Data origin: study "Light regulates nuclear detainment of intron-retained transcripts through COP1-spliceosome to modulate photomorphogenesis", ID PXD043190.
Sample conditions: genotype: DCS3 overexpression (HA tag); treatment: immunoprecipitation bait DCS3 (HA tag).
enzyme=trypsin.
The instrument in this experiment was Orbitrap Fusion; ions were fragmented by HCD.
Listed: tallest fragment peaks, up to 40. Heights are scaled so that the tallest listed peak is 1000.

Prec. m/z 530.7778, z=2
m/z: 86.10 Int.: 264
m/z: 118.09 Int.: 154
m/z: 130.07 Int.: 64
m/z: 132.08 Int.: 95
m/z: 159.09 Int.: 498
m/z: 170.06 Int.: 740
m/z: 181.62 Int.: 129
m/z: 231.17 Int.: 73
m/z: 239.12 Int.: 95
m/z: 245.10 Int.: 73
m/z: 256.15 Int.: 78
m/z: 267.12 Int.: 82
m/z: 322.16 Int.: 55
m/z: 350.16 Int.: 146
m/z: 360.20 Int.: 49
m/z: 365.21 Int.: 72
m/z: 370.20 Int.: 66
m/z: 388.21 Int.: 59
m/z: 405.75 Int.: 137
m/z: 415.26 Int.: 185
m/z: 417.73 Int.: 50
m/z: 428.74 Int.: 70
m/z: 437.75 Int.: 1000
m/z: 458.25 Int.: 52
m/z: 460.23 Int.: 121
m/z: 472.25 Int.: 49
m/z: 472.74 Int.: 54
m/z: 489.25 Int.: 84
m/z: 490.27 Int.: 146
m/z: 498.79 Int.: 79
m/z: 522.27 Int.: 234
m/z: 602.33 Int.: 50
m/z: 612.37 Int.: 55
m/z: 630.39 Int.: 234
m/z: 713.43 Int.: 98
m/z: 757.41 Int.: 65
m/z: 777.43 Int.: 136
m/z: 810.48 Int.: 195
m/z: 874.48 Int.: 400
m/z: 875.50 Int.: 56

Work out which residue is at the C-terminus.
That is valine (V).

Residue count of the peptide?
Residues: 9.

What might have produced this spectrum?
WPM(ox)SKPSLV - 0.99

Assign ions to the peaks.
437.75	y8 2+
159.09	imm(W)
874.48	y8
86.10	imm(L/I)
630.39	y6
522.27	precursor-NH3 2+
810.48	y8-CH4SO
415.26	y4
118.09	y1
405.75	y8-CH4SO 2+
777.43	y7
460.23	int(PM(ox)SK)
713.43	y7-CH4SO
498.79	precursor-CH4SO 2+
256.15	a2
231.17	y2
245.10	int(PM(ox))
428.74	y8-H2O 2+
472.25	b8 2+